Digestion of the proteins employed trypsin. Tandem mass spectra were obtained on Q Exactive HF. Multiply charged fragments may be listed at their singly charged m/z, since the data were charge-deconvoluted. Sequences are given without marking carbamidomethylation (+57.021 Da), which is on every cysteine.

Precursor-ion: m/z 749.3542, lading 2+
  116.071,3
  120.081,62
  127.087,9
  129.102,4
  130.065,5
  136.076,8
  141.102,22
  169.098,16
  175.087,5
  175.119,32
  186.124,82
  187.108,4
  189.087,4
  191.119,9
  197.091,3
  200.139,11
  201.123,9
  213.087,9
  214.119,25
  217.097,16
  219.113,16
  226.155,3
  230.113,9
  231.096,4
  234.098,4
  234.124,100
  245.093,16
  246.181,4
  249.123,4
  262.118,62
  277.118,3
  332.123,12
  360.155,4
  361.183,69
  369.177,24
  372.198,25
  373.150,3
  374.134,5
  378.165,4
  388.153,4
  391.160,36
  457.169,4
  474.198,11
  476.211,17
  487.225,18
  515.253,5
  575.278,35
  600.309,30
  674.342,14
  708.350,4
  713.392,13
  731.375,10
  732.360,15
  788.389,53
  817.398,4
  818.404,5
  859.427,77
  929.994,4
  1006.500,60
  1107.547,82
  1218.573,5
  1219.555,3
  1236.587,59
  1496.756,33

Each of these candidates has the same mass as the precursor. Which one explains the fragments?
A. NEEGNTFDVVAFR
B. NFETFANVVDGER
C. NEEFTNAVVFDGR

NFETFANVVDGER, option B. b and y ions with a match: 1 for A, 12 for B and 1 for C.

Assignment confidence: 0.99
Ions assigned:
mz,ion
175.119,y1+
361.183,y3+
476.211,y4+
575.278,y5+
674.342,y6+
788.389,y7+
859.427,y8+
1006.500,y9+
1107.547,y10+
1236.587,y11+
262.118,b2+
391.160,b3+
1218.573,y11-H2O+
1219.555,y11-NH3+
245.093,b2-NH3+
373.150,b3-H2O+
374.134,b3-NH3+
474.198,b4-H2O+
234.124,a2+
186.124,internal-NV-CO
191.119,internal-FA-CO
213.087,internal-ET-H2O
214.119,internal-NV
219.113,internal-FA
231.096,internal-ET
249.123,internal-TF
277.118,internal-FE
360.155,internal-FET-H2O
378.165,internal-FET
120.081,imm. F